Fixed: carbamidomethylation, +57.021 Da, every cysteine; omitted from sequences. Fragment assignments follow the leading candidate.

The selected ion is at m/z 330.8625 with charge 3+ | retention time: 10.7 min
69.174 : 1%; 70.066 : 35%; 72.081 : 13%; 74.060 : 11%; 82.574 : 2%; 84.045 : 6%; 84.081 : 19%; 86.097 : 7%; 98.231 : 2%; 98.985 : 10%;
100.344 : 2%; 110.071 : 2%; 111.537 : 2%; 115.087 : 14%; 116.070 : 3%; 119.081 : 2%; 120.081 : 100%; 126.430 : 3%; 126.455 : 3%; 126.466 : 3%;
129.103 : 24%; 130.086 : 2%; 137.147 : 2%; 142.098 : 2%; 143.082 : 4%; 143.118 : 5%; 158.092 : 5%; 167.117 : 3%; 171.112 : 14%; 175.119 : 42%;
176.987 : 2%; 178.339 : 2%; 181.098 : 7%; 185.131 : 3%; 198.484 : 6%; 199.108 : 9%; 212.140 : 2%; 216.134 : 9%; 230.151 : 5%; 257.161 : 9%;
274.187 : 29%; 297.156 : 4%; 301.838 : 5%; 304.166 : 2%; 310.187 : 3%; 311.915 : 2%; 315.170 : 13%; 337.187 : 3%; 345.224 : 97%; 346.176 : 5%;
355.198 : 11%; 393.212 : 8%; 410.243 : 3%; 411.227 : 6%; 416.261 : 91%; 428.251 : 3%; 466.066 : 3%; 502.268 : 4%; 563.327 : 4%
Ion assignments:
- y1 +R, 175.119
- y2 +V, 274.187
- y3 +A, 345.224
- y4 +A, 416.261
- y5 +F, 563.327
- b2 +TK, 230.151
- b4 +PT, 428.251
- y1-NH3, 158.092
- y2-NH3, 257.161
- b2-H2O, 212.140
- b4-H2O, 410.243
- b4-NH3, 411.227
- b6-NH3²⁺, 315.170
- a1, 74.060
- internal-AA-CO, 115.087
- internal-AA, 143.082
- internal-AV-CO, 143.118
- internal-AV, 171.112
- internal-PT-H2O, 181.098
- internal-PT, 199.108
- internal-PTF, 346.176
- Imm-P, 70.066
- Imm-V, 72.081
- Imm-K-NH3, 84.081
- Imm-F, 120.081
Assignment: TKPTFAAVR
How sure: 98%
PTMs: none
Calculated mass: 989.5658 Da
Precursor mass error: -0.1 ppm
Protein: RAD50-interacting protein 1 (SMACR_03709, A0A8S9A0Y9)
Residues: 418-426
Species: Sordaria macrospora
Residues the ladder does not order: T1-K2, P3-T4

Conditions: The sample under study is from Sordaria macrospora. Proteins were proteolysed with trypsin.